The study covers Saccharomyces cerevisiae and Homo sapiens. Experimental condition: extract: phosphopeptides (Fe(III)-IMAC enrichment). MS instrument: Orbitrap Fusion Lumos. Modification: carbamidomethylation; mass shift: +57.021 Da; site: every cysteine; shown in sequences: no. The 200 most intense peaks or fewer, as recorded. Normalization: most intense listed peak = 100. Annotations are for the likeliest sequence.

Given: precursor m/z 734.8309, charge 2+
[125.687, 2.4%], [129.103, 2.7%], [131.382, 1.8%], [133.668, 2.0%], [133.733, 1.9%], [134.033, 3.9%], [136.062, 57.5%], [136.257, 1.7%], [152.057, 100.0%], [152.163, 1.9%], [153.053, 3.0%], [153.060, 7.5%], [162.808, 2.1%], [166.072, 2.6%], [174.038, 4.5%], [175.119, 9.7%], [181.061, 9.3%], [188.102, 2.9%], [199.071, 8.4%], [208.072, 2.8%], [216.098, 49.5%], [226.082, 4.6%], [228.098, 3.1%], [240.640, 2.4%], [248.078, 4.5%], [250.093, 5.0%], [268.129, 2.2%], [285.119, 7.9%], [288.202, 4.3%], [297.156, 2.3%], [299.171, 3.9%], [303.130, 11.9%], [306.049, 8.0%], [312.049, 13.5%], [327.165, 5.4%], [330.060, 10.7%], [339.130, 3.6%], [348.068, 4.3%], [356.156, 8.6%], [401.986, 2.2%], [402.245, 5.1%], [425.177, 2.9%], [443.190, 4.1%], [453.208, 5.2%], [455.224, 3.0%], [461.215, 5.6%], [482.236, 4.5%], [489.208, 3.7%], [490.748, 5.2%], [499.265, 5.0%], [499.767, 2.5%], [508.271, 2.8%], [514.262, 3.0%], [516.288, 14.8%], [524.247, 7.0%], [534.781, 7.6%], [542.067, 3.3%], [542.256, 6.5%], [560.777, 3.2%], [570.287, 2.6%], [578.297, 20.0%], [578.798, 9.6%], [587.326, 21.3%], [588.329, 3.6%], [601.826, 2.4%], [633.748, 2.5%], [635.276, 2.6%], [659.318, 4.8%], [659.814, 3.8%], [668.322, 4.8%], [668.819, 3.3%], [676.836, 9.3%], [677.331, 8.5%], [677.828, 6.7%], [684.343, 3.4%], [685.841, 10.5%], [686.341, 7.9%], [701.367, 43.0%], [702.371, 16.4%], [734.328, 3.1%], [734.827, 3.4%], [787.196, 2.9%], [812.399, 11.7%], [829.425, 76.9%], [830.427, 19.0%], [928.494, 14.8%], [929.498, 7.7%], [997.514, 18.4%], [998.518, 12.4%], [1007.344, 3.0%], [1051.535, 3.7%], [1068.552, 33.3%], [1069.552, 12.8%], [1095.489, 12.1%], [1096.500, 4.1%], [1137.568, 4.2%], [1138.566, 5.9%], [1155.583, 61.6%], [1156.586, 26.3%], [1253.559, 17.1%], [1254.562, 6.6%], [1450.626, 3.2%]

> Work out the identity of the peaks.
829.425 = y7; 1155.583 = y11-H3PO4; 216.098 = b2; 701.367 = y6; 1068.552 = y10-H3PO4; 1156.586 = y11-H3PO4 isotope; 587.326 = y5; 578.297 = y11-H3PO4++; 830.427 = y7 isotope; 997.514 = y9-H3PO4; 1253.559 = y11; 702.371 = y6 isotope; 928.494 = y8; 516.288 = y4; 1069.552 = y10-H3PO4 isotope; 998.518 = y9-H3PO4 isotope; 1095.489 = y9; 303.130 = b3; 812.399 = y7-NH3; 685.841 = precursor-H3PO4++; 175.119 = y1; 578.798 = y11-H3PO4++ isotope; 356.156 = b4-H2O; 199.071 = b2-NH3; 686.341 = precursor-H3PO4++ isotope; 285.119 = b3-H2O; 929.498 = y8 isotope; 534.781 = y10-H3PO4++; 1254.562 = y11 isotope; 542.256 = b6-H3PO4; 402.245 = y3; 499.265 = y4-NH3; 288.202 = y2; 1096.500 = y9 isotope; 443.190 = b5-H3PO4; 588.329 = y5 isotope; 684.343 = y6-NH3; 734.827 = precursor++; 188.102 = a2

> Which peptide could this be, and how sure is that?
SQSAS(ph)VQNANNLR
Match probability: 99%

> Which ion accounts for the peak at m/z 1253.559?
The ion observed at m/z 1253.559 is y11. It represents the last 11 residues (SASVQNANNLR), charge 1+.

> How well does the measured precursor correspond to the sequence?
Taking 734.8306 as the calculated m/z, the error equals +0.3 ppm.